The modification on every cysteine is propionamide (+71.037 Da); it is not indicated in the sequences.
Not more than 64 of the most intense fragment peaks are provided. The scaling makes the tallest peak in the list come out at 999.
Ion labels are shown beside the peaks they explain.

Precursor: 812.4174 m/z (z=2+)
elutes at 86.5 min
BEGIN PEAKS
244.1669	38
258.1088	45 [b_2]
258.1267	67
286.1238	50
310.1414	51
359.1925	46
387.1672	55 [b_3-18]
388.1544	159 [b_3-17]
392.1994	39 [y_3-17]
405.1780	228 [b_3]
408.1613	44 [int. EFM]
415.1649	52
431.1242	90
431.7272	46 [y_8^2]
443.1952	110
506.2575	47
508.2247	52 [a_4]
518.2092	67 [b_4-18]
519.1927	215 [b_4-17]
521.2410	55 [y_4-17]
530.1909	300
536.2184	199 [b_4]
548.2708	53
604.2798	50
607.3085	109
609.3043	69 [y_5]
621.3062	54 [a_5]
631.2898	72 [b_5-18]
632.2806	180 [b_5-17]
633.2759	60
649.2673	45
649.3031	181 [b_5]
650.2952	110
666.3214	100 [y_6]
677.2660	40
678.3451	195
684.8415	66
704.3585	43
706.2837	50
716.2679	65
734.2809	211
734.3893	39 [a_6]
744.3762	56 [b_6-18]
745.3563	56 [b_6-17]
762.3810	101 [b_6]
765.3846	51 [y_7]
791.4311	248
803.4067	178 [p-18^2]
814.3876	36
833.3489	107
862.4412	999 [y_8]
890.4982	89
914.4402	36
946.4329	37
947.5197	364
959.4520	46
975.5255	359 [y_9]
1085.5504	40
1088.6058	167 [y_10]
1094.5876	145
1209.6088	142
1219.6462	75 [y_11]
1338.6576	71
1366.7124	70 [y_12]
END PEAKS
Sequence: QEFMILPVGAESFR
Confidence: 99%
Mods: none
Formula: C74H114N18O21S
Mass error: +4.7 ppm
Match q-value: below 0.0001
Protein's organism: Homo sapiens
Order not fixed by the main ion series: Q1-E2, A10-R14

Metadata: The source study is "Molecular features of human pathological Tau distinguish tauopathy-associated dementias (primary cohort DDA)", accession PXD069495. Sample source (organism): Homo sapiens. Experimental condition: material: cerebral cortex; clinical group: Alzheimer disease; extract: sarkosyl-insoluble fraction. Cleaved with trypsin. Instrument used: timsTOF Pro.